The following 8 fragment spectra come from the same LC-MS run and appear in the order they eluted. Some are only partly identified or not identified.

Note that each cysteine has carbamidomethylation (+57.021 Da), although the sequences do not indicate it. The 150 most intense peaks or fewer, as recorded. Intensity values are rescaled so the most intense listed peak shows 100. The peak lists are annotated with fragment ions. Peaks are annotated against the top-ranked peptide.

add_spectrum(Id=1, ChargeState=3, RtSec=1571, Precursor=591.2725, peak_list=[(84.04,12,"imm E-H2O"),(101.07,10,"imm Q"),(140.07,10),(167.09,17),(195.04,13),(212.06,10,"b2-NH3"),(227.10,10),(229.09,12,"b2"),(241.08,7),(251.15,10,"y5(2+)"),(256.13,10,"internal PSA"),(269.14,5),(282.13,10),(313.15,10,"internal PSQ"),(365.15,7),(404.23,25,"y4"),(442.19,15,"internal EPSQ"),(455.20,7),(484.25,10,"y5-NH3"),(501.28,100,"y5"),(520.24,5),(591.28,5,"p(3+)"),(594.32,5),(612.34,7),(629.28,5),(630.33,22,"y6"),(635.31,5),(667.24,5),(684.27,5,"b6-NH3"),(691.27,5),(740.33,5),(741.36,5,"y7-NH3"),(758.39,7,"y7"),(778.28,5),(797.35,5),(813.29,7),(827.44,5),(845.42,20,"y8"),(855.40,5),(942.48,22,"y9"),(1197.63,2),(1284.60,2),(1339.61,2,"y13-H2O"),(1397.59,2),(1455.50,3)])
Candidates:
  NNWGQTEPSQEPSAAR [90%]
Formula: C73H110N24O28 | Error: +2.0 ppm | Share of listed intensity explained: 65% | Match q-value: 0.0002

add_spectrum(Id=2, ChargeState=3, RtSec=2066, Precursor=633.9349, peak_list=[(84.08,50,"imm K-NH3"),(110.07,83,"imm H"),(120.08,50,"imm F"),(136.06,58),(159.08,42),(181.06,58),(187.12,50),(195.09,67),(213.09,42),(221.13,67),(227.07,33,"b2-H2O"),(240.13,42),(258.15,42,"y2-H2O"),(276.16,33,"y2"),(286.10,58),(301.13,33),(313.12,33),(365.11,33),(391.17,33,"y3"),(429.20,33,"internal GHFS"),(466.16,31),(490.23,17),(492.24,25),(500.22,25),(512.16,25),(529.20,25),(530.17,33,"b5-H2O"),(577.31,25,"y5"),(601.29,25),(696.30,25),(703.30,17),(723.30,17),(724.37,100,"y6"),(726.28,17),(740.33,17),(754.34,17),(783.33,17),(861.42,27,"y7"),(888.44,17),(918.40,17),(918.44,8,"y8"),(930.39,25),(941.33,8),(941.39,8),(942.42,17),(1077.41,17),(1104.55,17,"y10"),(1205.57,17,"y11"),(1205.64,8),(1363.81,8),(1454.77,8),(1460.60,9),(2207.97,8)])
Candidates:
  EDSDTFTGEGHFSVDEK [99%]
Formula: C80H114N20O34 | Error: +1.2 ppm | Share of listed intensity explained: 36% | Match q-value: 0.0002

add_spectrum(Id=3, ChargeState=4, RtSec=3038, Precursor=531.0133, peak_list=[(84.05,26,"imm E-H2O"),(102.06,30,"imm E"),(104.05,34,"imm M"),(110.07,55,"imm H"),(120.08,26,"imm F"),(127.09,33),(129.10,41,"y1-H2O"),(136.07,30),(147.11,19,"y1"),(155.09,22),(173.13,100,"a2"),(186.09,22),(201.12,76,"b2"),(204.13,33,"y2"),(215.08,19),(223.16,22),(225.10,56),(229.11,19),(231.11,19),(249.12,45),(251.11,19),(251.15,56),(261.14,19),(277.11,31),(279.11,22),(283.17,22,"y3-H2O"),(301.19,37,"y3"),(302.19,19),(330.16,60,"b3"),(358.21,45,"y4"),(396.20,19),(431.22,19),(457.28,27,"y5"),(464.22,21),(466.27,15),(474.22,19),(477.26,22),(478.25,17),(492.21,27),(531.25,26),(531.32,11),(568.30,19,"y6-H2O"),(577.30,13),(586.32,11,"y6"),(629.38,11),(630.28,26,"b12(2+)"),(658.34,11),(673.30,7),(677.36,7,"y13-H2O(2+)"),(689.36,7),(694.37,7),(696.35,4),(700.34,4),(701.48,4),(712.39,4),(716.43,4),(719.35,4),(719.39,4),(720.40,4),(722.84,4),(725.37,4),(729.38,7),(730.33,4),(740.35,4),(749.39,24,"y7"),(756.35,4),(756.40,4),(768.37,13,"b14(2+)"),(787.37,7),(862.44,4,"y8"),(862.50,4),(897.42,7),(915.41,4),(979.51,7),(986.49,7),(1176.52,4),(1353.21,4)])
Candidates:
  TVEFMAAEGVSHLYEVGPGK [90%]
Formula: C95H145N23O30S | Error: -0.4 ppm | Share of listed intensity explained: 48% | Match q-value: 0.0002

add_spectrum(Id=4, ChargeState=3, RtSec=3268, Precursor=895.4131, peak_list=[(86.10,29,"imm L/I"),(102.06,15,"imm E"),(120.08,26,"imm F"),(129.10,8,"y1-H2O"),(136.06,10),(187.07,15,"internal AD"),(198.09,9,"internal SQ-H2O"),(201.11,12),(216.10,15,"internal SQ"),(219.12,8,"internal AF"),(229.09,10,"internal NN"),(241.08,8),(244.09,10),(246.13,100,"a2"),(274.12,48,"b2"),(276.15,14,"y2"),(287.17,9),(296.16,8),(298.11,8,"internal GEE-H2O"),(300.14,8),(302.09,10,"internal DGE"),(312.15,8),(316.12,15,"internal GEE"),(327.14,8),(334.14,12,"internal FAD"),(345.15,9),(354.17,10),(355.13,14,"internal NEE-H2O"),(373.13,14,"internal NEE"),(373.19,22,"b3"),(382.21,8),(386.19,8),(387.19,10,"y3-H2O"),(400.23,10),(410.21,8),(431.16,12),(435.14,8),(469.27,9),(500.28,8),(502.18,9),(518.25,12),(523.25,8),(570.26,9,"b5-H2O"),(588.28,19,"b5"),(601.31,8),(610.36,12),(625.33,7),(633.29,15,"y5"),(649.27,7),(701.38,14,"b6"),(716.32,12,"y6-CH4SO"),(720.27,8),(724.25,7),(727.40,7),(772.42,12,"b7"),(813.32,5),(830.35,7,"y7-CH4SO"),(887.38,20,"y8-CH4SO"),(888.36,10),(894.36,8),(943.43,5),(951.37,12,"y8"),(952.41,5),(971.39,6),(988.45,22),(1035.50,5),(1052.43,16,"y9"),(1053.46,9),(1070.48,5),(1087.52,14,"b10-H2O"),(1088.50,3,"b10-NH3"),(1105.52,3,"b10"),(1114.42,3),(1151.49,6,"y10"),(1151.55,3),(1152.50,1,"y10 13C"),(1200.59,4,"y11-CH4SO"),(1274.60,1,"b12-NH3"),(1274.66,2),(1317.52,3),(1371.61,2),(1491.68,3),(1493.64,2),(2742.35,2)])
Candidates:
  CIVSQLAFADGEEIVTGNM(ox)NNEEK [90%]
Formula: C111H178N30O43S2 | Error: +2.6 ppm | Share of listed intensity explained: 61% | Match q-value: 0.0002

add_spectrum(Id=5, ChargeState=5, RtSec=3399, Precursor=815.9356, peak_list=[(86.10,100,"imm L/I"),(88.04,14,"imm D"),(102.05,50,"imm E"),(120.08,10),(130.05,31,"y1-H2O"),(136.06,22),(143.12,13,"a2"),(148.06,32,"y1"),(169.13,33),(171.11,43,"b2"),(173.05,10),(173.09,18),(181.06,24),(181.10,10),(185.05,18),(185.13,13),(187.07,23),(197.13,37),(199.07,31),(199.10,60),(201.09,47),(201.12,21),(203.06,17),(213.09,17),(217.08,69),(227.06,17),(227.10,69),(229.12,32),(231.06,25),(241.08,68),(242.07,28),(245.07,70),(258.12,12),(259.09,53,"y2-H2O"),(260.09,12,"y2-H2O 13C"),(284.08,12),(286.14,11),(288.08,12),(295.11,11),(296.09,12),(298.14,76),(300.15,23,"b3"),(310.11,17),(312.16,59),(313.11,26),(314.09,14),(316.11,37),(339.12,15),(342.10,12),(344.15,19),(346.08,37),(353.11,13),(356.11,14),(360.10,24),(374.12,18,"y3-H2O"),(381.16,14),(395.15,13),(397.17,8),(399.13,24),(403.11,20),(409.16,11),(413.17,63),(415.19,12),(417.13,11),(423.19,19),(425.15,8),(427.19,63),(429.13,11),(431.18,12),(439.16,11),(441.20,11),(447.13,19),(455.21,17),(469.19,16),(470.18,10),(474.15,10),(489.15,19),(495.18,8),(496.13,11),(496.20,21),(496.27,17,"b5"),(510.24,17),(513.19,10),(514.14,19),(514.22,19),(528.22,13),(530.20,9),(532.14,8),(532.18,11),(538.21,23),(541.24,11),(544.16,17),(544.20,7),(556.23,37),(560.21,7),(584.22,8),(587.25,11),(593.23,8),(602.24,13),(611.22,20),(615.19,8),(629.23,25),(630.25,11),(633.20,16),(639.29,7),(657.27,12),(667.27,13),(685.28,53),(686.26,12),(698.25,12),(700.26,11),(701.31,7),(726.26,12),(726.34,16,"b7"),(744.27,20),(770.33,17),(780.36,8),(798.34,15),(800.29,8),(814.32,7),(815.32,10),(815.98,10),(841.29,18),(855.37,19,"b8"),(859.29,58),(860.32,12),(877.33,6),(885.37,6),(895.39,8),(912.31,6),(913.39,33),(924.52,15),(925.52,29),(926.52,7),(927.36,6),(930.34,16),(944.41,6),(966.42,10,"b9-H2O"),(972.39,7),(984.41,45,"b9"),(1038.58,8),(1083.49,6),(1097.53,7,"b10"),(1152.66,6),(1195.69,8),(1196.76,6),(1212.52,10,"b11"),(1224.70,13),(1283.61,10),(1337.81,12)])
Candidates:
  VAEPVDDEELDAIDGSAAEGDDDIAPEADTDDDIAEDEE [60%]

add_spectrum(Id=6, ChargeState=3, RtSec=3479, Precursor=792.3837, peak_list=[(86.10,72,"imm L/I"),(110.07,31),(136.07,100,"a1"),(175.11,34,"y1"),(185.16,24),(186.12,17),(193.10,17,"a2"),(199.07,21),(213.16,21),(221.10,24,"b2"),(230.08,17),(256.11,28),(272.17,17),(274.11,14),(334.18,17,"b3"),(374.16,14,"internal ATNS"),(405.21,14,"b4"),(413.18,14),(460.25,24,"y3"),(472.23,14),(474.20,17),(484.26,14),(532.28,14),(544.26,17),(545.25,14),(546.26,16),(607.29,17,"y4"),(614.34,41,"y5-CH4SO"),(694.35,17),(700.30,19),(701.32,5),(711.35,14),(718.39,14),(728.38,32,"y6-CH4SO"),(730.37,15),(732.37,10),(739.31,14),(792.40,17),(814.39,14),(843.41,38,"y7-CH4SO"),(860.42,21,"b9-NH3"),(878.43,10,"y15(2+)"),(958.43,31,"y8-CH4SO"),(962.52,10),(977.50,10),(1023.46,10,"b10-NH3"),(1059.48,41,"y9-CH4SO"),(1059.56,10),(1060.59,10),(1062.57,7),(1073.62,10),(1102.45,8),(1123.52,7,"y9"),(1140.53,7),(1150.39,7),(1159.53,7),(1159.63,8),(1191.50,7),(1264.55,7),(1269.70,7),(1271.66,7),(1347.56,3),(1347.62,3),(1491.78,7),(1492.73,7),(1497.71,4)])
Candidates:
  YGLATNSIGYLVTDDNAM(ox)VWR [90%]
Formula: C105H159N27O34S | Error: +1.2 ppm | Share of listed intensity explained: 49% | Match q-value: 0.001

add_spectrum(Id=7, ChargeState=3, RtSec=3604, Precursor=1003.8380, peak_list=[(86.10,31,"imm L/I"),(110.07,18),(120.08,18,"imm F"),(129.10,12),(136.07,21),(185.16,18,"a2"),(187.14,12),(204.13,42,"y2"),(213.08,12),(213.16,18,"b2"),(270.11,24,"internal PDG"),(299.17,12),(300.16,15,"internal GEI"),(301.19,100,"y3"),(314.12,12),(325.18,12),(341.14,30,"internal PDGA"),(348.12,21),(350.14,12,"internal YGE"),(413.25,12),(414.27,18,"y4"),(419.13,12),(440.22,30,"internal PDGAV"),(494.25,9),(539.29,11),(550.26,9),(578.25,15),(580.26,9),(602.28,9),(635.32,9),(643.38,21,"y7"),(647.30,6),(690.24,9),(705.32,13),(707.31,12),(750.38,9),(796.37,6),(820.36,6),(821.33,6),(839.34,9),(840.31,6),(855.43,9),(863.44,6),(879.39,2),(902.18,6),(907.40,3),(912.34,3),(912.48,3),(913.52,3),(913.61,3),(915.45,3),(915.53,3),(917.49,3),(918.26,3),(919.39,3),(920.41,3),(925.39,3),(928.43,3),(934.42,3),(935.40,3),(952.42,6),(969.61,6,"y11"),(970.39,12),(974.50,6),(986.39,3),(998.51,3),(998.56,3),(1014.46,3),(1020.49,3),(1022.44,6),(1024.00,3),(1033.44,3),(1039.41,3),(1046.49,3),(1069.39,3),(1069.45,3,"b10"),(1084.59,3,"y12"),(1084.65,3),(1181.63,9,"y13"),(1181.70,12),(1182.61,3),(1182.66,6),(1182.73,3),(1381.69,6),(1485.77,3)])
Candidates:
  LVMSSDSYGEIIGQFNSPDGAVVGATLPGK [90%]
Formula: C132H209N33O45S | Error: +4.0 ppm | Share of listed intensity explained: 46% | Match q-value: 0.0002

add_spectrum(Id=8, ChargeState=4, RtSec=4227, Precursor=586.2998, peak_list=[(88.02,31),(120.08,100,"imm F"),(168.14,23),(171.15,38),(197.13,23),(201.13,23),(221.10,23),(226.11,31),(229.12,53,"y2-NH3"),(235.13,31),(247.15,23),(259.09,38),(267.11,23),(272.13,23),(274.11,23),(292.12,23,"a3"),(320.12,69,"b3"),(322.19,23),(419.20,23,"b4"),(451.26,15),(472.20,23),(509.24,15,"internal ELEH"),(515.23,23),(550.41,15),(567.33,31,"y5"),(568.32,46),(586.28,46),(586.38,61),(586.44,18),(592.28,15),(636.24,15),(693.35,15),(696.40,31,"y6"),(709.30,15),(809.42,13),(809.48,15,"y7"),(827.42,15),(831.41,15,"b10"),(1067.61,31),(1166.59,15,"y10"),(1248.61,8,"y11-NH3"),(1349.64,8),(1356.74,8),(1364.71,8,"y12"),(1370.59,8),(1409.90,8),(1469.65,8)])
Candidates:
  DGFVIAGGGGM(ox)VVVEELEHALAR [90%]
Formula: C102H164N28O33S | Error: -1.5 ppm | Share of listed intensity explained: 34% | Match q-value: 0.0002

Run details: Phosphoproteomic-style LC-MS/MS runs of what is probably Klebsiella pneumoniae, with peptides enriched by hydroxy acid-modified metal oxide chromatography (HAMMOC). Runs include enriched samples, a precipitate fraction and a magA-labelled sample set, each in duplicate. Phosphopeptide enrichment by HAMMOC (hydroxy acid-modified metal oxide chromatography) followed by LC-MS/MS; some runs analyse a precipitate fraction. Proteins were proteolysed with trypsin.